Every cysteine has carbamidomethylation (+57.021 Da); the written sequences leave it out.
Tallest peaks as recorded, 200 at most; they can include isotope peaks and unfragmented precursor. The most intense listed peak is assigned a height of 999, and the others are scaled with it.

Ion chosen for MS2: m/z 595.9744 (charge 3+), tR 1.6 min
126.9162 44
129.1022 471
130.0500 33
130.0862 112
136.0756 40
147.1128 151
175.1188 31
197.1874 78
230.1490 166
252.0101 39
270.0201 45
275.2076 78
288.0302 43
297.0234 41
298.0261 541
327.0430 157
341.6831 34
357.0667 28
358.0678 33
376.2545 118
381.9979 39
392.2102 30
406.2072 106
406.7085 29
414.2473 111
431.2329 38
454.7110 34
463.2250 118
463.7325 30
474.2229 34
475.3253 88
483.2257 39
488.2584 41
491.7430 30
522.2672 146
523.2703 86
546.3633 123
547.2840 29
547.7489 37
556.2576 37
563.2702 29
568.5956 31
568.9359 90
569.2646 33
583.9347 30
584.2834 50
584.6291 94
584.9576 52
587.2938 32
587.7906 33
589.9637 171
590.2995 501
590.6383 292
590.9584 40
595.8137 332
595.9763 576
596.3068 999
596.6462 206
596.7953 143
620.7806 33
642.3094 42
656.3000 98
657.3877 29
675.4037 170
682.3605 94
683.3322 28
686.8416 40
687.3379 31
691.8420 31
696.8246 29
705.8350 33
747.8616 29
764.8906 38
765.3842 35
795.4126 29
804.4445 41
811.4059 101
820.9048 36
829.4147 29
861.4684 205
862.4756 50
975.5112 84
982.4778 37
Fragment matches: y1-H2O 129.1022 | b1 130.0500 | y1-NH3 130.0862 | y1 147.1128 | a2 230.1490 | y2 275.2076 | b6²⁺ 341.6831 | y3 376.2545 | b7²⁺ 406.2072 | b7²⁺ isotope 406.7085 | b3 414.2473 | y8²⁺ 431.2329 | b8-NH3²⁺ 454.7110 | b8²⁺ 463.2250 | y4 475.3253 | b9-NH3²⁺ 483.2257 | y9²⁺ 488.2584 | b9²⁺ 491.7430 | y5 546.3633 | b10-NH3²⁺ 547.7489 | b10²⁺ 556.2576 | prec-H2O³⁺ 589.9637 | prec-NH3³⁺ 590.2995 | prec-NH3³⁺ isotope 590.6383 | prec³⁺ 595.9763 | prec³⁺ isotope 596.3068 | prec³⁺ 2nd isotope 596.6462 | b11²⁺ 620.7806 | b12²⁺ 656.3000 | y6-H2O 657.3877 | y6 675.4037 | b6 682.3605 | y13²⁺ 686.8416 | y13²⁺ isotope 687.3379 | b13-H2O²⁺ 696.8246 | b13²⁺ 705.8350 | y14²⁺ 764.8906 | y7 804.4445 | b7 811.4059 | y8 861.4684 | y8 isotope 862.4756 | y9 975.5112 | b9 982.4778
Best candidate: [Acetyl]-SKRPGNENGEEAVTKK [firm, 99%]
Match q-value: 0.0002
Order taken from the database: P4-N6

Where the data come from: The enzyme used for digestion was trypsin. The fragmentation method was HCD.